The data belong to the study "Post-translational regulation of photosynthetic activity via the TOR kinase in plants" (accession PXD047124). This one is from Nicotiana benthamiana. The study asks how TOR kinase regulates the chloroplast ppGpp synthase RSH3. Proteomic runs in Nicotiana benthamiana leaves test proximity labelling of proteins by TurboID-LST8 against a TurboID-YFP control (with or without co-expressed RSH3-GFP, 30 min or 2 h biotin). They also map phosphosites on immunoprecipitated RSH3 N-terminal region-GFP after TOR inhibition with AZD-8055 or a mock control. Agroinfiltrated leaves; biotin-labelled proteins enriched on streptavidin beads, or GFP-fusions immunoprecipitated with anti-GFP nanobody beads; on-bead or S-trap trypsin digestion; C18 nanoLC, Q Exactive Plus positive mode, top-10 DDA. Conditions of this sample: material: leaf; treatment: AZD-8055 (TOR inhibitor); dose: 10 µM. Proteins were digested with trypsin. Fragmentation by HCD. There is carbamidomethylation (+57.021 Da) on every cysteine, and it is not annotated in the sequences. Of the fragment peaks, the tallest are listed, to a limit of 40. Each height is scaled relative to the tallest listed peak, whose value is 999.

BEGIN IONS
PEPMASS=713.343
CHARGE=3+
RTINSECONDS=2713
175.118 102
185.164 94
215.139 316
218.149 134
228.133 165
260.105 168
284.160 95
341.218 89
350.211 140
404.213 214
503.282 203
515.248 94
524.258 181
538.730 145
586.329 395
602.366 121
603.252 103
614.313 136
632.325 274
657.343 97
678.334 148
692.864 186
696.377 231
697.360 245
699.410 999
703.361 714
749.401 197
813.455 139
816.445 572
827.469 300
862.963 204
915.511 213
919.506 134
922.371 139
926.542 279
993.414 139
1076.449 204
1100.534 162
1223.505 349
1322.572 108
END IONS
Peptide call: LPMFGCTDATQ(deam)VLAEVGEAK
Assignment confidence: highly likely
Modified residues: deamidation on Q11; Elemental formula: C92H148N22O32S2; Calculated monoisotopic mass: 2137.0071 Da; Backbone bonds with an ion: 9 of 19; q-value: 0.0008; Protein: Ribulose bisphosphate carboxylase small subunit, chloroplastic (LOC107771723, Q84QE5); Residues: 129-148; Residues whose order the peaks leave open: L1-D8, T10-Q11, G17-E18, A19-K20
Peak identities:
218.149 y2
404.213 y4
503.282 y5
614.313 y6-H2O
632.325 y6
703.361 y7
816.445 y8
915.511 y9
922.371 b8
993.414 b9
1076.449 b10-H2O
1223.505 b11
1322.572 b12